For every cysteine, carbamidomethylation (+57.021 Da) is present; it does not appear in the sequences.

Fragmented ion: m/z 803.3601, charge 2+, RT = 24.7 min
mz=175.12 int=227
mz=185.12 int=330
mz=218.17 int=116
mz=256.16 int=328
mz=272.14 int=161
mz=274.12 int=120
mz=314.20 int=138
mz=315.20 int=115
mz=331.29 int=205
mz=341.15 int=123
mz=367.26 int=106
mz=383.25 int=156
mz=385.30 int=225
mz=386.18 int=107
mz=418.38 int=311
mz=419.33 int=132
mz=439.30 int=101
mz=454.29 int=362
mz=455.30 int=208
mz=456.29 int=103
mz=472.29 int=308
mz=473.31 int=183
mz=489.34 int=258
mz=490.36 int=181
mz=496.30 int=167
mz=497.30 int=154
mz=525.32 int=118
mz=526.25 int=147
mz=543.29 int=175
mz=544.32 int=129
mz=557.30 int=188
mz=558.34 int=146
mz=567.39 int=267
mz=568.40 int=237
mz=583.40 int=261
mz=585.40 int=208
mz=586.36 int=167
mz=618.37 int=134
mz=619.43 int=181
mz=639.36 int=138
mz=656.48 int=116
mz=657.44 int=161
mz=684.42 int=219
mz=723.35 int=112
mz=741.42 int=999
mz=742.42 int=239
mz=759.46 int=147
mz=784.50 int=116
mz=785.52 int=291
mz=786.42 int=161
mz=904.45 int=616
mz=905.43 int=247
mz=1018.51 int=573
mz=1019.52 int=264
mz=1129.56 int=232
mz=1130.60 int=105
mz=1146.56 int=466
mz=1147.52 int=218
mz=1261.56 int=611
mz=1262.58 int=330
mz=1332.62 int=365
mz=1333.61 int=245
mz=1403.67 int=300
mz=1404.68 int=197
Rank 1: TTAADQNYGTGSYTR
Probability: 0.99
Other contenders: n/a
Mods: none | Calculated mass: 1604.7067 Da | Error: -0.6 ppm | Matched intensity: 52% | Bonds covered: 11 of 14 | Precursor neutral mass: 1604.706 Da | Order taken from the database: Y13-R15
Fragment ions:
* 175.12 = y1 or a2
* 185.12 = b2-H2O
* 256.16 = b3-H2O
* 274.12 = b3
* 439.30 = y3
* 526.25 = y4
* 583.40 = y5
* 684.42 = y6
* 723.35 = y7-H2O
* 741.42 = y7
* 742.42 = y7 iso1
* 904.45 = y8
* 1018.51 = y9
* 1019.52 = y9 iso1
* 1129.56 = y10-NH3
* 1130.60 = y10-NH3 iso1
* 1146.56 = y10
* 1147.52 = y10 iso1
* 1261.56 = y11
* 1262.58 = y11 iso1
* 1332.62 = y12
* 1333.61 = y12 iso1
* 1403.67 = y13
* 1404.68 = y13 iso1

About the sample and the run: Sample conditions: organism: enrichment culture (Acetobacterium wieringae and Comamonas sp.); material: cells; medium: H2/bicarbonate minimal medium; treatment: isoprene; time: 10 days. Digestion: trypsin. Fragmentation by HCD; spectra measured on Orbitrap Fusion Lumos. MS2 resolution: low (0.5 m/z tolerance).